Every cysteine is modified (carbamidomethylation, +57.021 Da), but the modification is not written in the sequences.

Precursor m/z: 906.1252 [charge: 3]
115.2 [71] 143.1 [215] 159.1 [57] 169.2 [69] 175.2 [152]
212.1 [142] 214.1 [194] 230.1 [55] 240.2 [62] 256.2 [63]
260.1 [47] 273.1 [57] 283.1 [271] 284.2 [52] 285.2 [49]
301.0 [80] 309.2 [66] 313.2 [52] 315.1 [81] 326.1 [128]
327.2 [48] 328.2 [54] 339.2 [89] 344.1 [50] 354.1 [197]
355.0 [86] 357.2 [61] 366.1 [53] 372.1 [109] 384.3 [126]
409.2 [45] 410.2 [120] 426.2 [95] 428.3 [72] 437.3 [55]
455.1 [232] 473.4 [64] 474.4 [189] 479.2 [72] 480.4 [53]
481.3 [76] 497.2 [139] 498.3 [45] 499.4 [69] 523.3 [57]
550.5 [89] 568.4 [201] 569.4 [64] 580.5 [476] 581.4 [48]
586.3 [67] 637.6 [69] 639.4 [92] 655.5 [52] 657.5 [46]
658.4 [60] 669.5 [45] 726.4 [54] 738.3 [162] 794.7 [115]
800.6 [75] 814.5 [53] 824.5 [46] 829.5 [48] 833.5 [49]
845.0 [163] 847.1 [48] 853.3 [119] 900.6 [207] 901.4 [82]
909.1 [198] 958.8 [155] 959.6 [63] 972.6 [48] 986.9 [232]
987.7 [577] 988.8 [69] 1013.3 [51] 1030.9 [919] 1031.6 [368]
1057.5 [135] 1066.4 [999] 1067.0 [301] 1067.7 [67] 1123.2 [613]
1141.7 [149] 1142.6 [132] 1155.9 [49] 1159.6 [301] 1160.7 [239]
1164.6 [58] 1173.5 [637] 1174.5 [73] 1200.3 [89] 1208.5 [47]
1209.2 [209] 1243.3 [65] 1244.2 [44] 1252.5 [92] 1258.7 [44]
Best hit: AAASATLASGVQTLTVDPDEAGMRIDR
ID confidence: 99%
Elemental formula: C112H190N34O42S
Intensity explained: 51%
Cleavages seen: 16 of 26
Assigned peaks: 115.2 a2, 143.1 b2, 175.2 y1, 214.1 b3, 283.1 b4-H2O, 301.0 b4, 354.1 b5-H2O, 372.1 b5, 455.1 b6-H2O, 473.4 b6, 474.4 y8 2+, 568.4 b7-H2O, 569.4 b7-H2O M+1, 580.5 y10 2+, 586.3 b7, 639.4 b8-H2O or y17 3+, 657.5 b8, 726.4 b9-H2O, 738.3 y13 2+, 794.7 y14 2+, 845.0 y15 2+, 909.1 y16 2+, 958.8 y17 2+, 986.9 y18 2+, 1030.9 y19 2+, 1066.4 y20 2+, 1159.6 y10, 1160.7 y10 M+1, 1173.5 y22 2+, 1252.5 y24 2+

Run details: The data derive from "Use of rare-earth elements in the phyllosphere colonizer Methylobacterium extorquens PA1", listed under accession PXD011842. The sample comes from Methylorubrum extorquens PA1. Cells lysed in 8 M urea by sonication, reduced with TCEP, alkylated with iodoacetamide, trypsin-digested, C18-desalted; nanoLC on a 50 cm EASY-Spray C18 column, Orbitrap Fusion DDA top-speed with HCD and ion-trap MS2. Experimental condition: strain: PA1; material: bacterial cells. Proteins were cut into peptides with trypsin. Acquired on Orbitrap Fusion with HCD. Fragment tolerance: 0.5 m/z.